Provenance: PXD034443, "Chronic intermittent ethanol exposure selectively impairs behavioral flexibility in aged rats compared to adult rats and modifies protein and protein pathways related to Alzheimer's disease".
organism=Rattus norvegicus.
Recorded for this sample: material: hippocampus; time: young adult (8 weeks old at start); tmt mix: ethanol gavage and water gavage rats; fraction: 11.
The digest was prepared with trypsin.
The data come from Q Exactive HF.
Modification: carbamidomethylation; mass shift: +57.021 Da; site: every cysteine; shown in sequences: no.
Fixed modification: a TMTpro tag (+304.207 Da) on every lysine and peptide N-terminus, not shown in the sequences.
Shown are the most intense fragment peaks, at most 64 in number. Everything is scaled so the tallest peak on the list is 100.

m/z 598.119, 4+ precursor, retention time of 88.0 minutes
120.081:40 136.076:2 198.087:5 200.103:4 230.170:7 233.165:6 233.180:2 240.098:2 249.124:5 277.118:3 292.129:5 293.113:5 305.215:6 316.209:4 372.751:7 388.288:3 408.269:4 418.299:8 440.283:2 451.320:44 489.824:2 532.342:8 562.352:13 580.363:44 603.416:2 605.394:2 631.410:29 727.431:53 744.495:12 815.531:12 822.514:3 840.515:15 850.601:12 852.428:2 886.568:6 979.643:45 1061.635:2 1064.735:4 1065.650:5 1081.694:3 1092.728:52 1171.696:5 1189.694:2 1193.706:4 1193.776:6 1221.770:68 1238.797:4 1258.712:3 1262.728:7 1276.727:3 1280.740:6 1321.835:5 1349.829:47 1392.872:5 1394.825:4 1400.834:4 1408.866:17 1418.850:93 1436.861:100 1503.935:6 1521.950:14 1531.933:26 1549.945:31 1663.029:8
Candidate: IKELEQSLLFEK (0.99)
Mods: only the fixed ones
Formula: C92[13C]21H188N18[15N]6O30
Monoisotopic mass: 2388.4450 Da
Share of listed intensity explained: 79%
Cleavages seen: 11 of 11
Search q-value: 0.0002
Peak assignments: 1436.86 b7+, 1418.85 b7-H2O+, 1221.77 b5+, 727.43 y3+, 1092.73 b4+, 1349.83 b6+, 979.64 b3+, 451.32 y1+, 580.36 y2+, 120.08 imm. F, 1549.95 b8+, 1531.93 b8-H2O+, 1408.87 a7+, 840.52 y4+, 1521.95 a8+, 562.35 y2-H2O+, 850.60 b2+, 1663.03 b9+, 418.30 b1+, 1193.78 a5+, 305.22 whole tag, 249.12 FE-CO internal, 1321.84 a6+, 1064.74 a4+, 277.12 FE internal